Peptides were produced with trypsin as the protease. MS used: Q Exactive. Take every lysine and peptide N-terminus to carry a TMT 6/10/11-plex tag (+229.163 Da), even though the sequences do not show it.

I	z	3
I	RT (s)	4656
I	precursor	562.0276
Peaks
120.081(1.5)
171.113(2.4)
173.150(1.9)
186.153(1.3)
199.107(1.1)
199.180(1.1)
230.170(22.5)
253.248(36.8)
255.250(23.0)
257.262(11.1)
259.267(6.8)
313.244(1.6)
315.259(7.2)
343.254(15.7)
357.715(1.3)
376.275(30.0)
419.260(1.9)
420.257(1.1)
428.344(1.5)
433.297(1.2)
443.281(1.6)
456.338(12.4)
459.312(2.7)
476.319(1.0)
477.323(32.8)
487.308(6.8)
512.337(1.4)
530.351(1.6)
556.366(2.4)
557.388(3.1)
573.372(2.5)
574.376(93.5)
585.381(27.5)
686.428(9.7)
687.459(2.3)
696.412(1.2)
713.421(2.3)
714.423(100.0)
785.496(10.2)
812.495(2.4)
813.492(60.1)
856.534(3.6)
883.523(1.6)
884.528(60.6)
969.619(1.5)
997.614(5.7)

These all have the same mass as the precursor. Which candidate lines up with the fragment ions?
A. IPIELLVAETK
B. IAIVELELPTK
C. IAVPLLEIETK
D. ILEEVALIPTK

D
The counts of b and y ions that match are 3 for A, 6 for B, 3 for C and 11 for D.

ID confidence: 99%
Annotated peaks:
b4 714.423
y3 574.376
b6 884.528
b5 813.492
y2 477.323
y1 376.275
b3 585.381
whole tag 230.170
b1 343.254
b2 456.338
a5 785.496
a4 686.428
a1 315.259
b7 997.614
a6 856.534
a3 557.388
y2-18 459.312
internal VA 171.113
y3-18 556.366
y4 687.459
a2 428.344
a7 969.619
b4-18 696.412
internal PT 199.107